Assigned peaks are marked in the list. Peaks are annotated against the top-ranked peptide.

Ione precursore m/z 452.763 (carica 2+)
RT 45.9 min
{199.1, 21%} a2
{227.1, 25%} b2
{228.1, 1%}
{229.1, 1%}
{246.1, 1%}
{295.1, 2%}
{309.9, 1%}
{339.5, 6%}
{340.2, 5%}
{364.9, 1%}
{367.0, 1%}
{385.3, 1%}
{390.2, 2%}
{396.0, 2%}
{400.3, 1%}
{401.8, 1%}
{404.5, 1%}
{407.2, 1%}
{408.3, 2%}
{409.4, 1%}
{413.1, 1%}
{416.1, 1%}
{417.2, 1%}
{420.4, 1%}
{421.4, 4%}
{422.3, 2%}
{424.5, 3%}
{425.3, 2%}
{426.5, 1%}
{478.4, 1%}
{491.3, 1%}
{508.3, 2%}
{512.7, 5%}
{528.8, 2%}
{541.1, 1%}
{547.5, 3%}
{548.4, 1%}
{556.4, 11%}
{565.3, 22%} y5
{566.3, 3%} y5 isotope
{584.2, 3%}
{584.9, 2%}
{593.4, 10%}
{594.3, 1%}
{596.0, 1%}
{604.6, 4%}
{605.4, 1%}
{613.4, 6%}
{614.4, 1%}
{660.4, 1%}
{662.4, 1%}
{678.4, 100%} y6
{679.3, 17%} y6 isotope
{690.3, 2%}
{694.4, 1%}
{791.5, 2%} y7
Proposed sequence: IIIGDM(+15.99)VK
Assignment confidence: near certain
Modified residues: oxidation on M6; Explained intensity: 63%; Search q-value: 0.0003; Protein's organism: Mesomycoplasma hyopneumoniae; Measured neutral mass: 903.511 Da

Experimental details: The study's record names Mesomycoplasma hyopneumoniae 232 and Mycoplasma feriruminatoris. Experimental condition: strain: 232; material: cells; medium: Hayflick medium without glucose with 0.5% sodium pyruvate; time: 48 h growth. Proteolysis: trypsin. Spectra were recorded on LTQ Orbitrap Velos using CID fragmentation. Fragment m/z values are accurate only to about 0.5.